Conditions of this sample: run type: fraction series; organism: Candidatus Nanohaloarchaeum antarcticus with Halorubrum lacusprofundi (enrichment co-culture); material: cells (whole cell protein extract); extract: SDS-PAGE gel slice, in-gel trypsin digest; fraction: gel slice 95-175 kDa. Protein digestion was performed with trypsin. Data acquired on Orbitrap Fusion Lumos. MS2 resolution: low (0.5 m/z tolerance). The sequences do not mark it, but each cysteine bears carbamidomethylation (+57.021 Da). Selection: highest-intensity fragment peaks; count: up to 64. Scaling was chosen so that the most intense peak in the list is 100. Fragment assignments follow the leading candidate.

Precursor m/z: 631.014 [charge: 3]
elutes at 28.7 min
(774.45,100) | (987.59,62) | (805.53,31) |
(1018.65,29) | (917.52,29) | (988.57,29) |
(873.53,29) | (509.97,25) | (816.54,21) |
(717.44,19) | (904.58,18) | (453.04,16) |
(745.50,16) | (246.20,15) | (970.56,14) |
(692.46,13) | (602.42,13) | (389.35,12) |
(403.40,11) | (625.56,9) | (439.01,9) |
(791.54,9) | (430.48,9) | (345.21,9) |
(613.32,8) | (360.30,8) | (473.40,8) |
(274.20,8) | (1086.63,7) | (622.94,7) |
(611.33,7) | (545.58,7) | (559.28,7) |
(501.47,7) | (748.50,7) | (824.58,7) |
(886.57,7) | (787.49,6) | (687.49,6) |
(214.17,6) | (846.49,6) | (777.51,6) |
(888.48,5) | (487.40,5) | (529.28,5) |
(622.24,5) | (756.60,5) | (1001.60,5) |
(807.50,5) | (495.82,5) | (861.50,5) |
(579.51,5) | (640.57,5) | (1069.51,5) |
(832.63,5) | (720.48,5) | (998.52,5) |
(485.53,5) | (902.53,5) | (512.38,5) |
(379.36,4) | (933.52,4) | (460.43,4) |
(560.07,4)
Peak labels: 774.45: y7, 987.59: y9, 805.53: b7, 1018.65: b9, 988.57: y9 isotope, 873.53: y8, 509.97: b9^2+, 816.54: y15-H2O^2+, 717.44: y6, 904.58: b8, 453.04: b8^2+, 246.20: y2, 970.56: y9-NH3, 692.46: b6, 602.42: y5, 403.40: b7^2+, 360.30: y3, 473.40: y4, 1086.63: y10, 886.57: b8-H2O, 787.49: b7-H2O, 214.17: a2, 777.51: a7, 1001.60: b9-NH3, 379.36: b3
Ranking: {"IKHPSEIVNVGDEINVK": "99%"}
Modifications: none
Molecular formula: C83H139N23O27
Monoisotopic mass: 1890.0211 Da
Intensity explained: 65%
Bonds covered: 11 of 16
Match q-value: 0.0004
Precursor neutral mass: 1890.020 Da